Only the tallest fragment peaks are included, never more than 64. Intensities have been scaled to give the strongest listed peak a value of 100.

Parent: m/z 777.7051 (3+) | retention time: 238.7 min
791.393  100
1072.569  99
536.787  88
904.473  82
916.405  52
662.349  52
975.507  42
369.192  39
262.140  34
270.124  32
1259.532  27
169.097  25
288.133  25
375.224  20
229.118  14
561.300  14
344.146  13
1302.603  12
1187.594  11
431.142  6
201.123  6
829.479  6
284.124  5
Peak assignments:
262.140 y2
375.224 y3
561.300 y4
662.349 y5
791.393 y6
904.473 y7
975.507 y8
1072.569 y9
536.787 y9 2+
1187.594 y10
1302.603 y11
288.133 b2
916.405 b8
1259.532 b11
270.124 b2-H2O
369.192 b3-H2O
169.097 internal PA
201.123 internal TV
229.118 internal DL
284.124 internal DPA
344.146 internal VDE
431.142 internal DEAD
Possible identities:
1) WTVVDEADLDDPAIETWLDK, probability 0.99
Chemical formula: C105H155N23O37 | Precursor mass error: -0.8 ppm | Organism: Pseudomonas putida | Precursor neutral mass: 2330.093 Da | Stretches of unproven order: W1-T2, V3-D8, D19-K20

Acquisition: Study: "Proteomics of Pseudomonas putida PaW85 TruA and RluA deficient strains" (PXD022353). Sample source (organism): Pseudomonas putida KT2440. Recorded for this sample: strain: PaW85 (KT2440 isogenic); material: whole cells; genotype: truA deletion; medium: M9 glucose + casamino acids; time: mid-log phase. The digestion used trypsin. Mass spectrometer: LTQ Orbitrap XL.